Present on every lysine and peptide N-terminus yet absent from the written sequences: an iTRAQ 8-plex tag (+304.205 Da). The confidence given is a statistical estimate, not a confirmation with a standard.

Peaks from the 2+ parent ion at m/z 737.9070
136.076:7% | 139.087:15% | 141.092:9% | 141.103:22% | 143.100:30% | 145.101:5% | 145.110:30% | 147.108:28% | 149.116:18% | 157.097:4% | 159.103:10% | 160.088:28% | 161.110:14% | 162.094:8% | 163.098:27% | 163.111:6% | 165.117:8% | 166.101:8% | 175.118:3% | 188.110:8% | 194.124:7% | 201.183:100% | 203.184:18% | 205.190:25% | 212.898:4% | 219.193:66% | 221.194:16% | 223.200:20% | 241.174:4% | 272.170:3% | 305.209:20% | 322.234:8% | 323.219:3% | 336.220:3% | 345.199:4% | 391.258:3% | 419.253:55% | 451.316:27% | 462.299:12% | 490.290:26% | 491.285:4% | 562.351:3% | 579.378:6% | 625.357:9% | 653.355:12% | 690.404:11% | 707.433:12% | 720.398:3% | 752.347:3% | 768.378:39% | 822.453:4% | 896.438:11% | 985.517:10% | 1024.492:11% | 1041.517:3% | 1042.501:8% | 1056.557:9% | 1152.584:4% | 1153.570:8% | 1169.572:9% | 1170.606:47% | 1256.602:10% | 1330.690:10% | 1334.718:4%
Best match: NAYDQQK
Reliability: very high, 99%
Modifications: only the fixed ones | Chemical formula: C50[13C]14H103N17[15N]2O20 | Intensity explained: 30% | Bonds covered: 6 of 6 | Precursor neutral mass: 1473.799 Da | Order not shown by the fragments: none
What each peak is:
m/z 451.316: y1+
m/z 579.378: y2+
m/z 707.433: y3+
m/z 822.453: y4+
m/z 985.517: y5+
m/z 1056.557: y6+
m/z 419.253: b1+
m/z 490.290: b2+
m/z 653.355: b3+
m/z 768.378: b4+
m/z 896.438: b5+
m/z 1024.492: b6+
m/z 562.351: y2-NH3+
m/z 690.404: y3-NH3+
m/z 391.258: a1+
m/z 462.299: a2+
m/z 625.357: a3+
m/z 136.076: imm Y
m/z 305.209: whole tag

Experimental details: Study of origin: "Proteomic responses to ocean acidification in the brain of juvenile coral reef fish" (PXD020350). The sample is from Acanthochromis polyacanthus. Sample details: material: whole brain; time: juvenile, 5 weeks old; extract: protein, tryptic peptides, SCX fractionated; mixed channels: control and elevated CO2 (short-term, long-term, inter-generational) for sensitive and tolerant parental phenotypes. Protease for the digest: trypsin. Instrument: Q Exactive HF.